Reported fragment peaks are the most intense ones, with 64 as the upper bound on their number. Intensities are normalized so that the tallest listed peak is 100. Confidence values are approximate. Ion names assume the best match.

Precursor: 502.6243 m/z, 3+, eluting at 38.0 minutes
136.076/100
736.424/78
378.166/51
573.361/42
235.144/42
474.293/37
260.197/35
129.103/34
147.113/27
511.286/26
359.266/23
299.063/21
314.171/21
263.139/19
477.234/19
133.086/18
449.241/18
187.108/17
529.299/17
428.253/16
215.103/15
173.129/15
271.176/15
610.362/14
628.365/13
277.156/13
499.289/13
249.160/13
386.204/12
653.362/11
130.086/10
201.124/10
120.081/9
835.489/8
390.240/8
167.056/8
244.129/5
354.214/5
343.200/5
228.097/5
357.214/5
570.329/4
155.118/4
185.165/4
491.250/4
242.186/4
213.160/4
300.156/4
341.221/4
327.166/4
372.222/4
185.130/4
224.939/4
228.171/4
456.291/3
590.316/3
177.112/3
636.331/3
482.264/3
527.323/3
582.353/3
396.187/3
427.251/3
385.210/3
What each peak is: 147.113: y1 | 260.197: y2 | 359.266: y3 | 474.293: y4 | 573.361: y5 | 736.424: y6 | 835.489: y7 | 271.176: b2 | 386.204: b3 | 499.289: b4 | 570.329: b5 | 129.103: y1-18 | 130.086: y1-17 | 242.186: y2-18 | 482.264: b4-17 | 277.156: b5-17(2+) | 653.362: b6-18 | 173.129: int. TV-28 | 185.130: int. LA | 185.165: int. VL-28 | 187.108: int. VD-28 | 201.124: int. TV | 213.160: int. VL | 215.103: int. VD | 235.144: int. VY-28 | 263.139: int. VY | 300.156: int. DLA | 314.171: int. VDV | 378.166: int. YVD | 477.234: int. VYVD | 136.076: imm Y
Hits:
  VK[+43.0058]DLATVYVDVLK (45%)
  [+43.0058]-VKDLATVYVDVLK (40%)
Localization is not certain.
Protein match: Apolipoprotein A-I (APOA1, P02647)
Position in protein: 35-47

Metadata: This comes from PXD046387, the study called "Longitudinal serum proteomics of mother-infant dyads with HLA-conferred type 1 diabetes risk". The sample was sourced from Homo sapiens. Sample details: material: serum; clinical group: HLA-conferred type 1 diabetes risk. Protease for the digest: trypsin. For these measurements the instrument was Q Exactive HF and fragmentation was done by HCD.